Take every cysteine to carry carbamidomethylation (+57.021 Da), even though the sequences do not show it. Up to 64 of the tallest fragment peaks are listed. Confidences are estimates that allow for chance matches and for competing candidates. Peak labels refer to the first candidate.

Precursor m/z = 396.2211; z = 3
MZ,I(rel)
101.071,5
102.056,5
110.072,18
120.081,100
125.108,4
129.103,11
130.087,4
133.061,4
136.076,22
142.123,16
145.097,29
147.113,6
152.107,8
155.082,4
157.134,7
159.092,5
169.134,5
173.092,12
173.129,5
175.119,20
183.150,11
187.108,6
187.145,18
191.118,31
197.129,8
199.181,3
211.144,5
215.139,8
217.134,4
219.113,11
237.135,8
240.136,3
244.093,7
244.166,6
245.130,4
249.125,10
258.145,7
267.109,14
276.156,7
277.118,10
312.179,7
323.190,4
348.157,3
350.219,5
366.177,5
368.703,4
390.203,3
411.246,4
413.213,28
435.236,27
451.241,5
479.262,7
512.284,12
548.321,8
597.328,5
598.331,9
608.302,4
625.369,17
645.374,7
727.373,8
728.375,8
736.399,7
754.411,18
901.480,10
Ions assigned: 147.11 y1 | 276.16 y2 | 413.21 y3 | 512.28 y4 | 625.37 y5 | 754.41 y6 | 901.48 y7 | 451.24 y7(2+) | 215.14 b2 | 129.10 y1-18 | 130.09 y1-17 | 258.15 y2-18 | 736.40 y6-18 | 368.70 y6-18(2+) | 197.13 b2-18 | 187.15 a2 | 145.10 int. TA-28 | 155.08 int. TA-18 | 173.09 int. TA | 191.12 int. AF-28 | 219.11 int. AF | 237.14 int. VH | 249.13 int. FE-28 | 267.11 int. HE | 277.12 int. FE | 348.16 int. AFE | 350.22 int. LVH | 366.18 int. VHE | 390.20 int. FEL | 479.26 int. ELVH | 102.06 Imm-E | 110.07 Imm-H | 120.08 Imm-F
Top hit: LTAFELVHEK [0.99]
Chemical formula: C55H87N13O16
Calculated mass: 1185.6394 Da
Mass error: +1.8 ppm
Intensity explained: 65%
Backbone bonds with an ion: 8 of 9
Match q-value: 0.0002
Measured neutral mass: 1185.641 Da

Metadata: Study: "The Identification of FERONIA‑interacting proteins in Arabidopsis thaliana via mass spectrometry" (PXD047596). Sample species: Arabidopsis thaliana. Cleavage enzyme: trypsin. The spectra come from Q Exactive HF-X, and fragmentation was by HCD.